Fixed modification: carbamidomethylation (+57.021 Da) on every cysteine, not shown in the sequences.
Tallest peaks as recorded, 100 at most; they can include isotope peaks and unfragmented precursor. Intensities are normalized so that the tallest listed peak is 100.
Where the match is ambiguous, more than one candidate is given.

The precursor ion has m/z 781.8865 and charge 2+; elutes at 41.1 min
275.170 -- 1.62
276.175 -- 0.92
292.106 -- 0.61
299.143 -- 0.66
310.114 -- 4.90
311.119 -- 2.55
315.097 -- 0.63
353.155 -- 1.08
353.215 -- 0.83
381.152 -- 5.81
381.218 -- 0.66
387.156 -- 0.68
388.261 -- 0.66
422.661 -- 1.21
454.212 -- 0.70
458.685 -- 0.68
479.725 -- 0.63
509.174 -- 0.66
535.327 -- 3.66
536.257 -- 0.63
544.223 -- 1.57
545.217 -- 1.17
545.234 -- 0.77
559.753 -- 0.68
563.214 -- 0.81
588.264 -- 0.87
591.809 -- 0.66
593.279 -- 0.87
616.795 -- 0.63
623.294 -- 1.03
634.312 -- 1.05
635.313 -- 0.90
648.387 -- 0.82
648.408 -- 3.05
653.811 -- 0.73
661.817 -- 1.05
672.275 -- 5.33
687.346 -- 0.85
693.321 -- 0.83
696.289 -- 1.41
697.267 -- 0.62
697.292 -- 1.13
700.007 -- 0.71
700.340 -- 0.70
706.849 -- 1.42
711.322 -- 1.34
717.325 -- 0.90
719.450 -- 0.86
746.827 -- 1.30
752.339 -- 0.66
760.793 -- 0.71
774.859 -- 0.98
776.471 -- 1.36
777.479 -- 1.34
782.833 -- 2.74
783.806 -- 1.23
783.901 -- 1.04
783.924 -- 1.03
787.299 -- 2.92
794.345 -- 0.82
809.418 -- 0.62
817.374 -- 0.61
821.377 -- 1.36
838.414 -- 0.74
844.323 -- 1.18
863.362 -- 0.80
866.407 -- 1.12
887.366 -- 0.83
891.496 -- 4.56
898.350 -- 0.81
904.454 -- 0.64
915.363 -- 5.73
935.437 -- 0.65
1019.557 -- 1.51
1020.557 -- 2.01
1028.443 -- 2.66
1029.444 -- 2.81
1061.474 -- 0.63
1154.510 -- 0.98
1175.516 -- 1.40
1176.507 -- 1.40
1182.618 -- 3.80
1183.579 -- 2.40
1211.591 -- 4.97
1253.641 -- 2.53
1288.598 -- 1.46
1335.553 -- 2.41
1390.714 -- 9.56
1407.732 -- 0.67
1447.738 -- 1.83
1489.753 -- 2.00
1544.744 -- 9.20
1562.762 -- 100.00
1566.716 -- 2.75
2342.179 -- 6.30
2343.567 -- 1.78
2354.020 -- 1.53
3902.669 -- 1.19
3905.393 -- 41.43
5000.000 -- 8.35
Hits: {"DGHAYQDGALFIQK": "99%"}
Chemical formula: C70H103N19O22; Calculated mass: 1561.7525 Da; Precursor error: +3.8 ppm; Intensity explained: 56%; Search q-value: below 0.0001; Order not fixed by the main ion series: Q13-K14
What each peak is: 1562.762 [p+], 1390.714 [y12+], 381.152 [b4+], 915.363 [b9+], 672.275 [b6+], 310.114 [b3+], 891.496 [y8+], 1182.618 [y10+], 535.327 [y4+], 648.408 [y5+], 787.299 [b7+], 1029.444 [b10+ M+1], 1028.443 [b10+], 1253.641 [y11+], 1447.738 [y13+], 275.170 [y2+], 544.223 [b5+], 1019.557 [y9+], 1288.598 [b12+], 1175.516 [b11+], 776.471 [y7+], 777.479 [y7+ M+1], 422.661 [b8++], 844.323 [b8+], 353.155 [a4+], 588.264 [b11++], 719.450 [y6+], 687.346 [y12-NH3++], 887.366 [a9+], 388.261 [y3+], 591.809 [y10++], 292.106 [b3-H2O+]

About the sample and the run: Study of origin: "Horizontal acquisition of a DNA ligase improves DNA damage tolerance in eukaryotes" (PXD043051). Species sampled: Adineta vaga. Sample conditions: material: whole animal soluble protein extract. Enzymatic digestion was performed using trypsin. MS/MS acquired on timsTOF Pro.